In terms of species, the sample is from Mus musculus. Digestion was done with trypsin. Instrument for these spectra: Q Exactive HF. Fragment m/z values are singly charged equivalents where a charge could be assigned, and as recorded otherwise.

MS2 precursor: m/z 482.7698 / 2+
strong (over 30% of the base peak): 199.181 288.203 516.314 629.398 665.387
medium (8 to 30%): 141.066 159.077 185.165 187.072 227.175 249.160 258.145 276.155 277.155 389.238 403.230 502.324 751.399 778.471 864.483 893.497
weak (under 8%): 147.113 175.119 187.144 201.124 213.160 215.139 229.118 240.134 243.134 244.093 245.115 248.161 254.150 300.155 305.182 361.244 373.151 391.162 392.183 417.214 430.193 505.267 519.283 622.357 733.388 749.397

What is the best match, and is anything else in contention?
ADLYILEK, 99%

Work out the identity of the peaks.
y1: 147.113
a2: 159.077
b2: 187.072
y2-H2O: 258.145
y2: 276.155
b3: 300.155
y3: 389.238
int. DLY: 392.183
y4: 502.324
int. DLYI: 505.267
int. YILE: 519.283
y5: 665.387
y6: 778.471
y7: 893.497

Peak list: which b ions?
b2 and b3.

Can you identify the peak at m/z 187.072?
m/z 187.072 is b2: the first 2 residues (AD), charge 1+.

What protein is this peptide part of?
Transcription elongation factor, mitochondrial (Tefm, Q5SSK3), residues 228 to 235.

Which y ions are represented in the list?
y1, y2, y3, y4, y5, y6 and y7.